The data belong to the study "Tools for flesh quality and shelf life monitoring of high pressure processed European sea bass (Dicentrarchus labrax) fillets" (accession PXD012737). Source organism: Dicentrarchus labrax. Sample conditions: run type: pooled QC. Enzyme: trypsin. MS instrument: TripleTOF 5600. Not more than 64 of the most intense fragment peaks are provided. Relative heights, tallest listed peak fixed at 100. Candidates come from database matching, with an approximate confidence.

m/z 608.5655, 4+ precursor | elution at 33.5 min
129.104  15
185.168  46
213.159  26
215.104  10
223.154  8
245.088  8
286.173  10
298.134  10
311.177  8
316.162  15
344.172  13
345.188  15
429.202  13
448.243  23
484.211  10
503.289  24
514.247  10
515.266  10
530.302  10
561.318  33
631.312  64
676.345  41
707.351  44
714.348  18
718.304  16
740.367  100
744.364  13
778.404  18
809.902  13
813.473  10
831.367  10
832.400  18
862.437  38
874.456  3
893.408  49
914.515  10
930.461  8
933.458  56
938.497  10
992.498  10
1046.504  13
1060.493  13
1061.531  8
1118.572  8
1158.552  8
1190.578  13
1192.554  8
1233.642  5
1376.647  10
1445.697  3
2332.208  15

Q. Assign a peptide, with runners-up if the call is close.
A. {"VLVDEEKLEWEKAWDIC(+71.04)VR": 0.99}

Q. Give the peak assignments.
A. 185.168 -> a2, 213.159 -> b2, 215.104 -> VD internal, 561.318 -> y4, 676.345 -> y5, 707.351 -> y16+++, 740.367 -> y17+++, 744.364 -> y11-H2O++, 809.902 -> y12++, 862.437 -> y6, 933.458 -> y7, 992.498 -> b16++, 1060.493 -> y16++, 1190.578 -> y9, 2332.208 -> y18

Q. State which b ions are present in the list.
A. b2 and b16.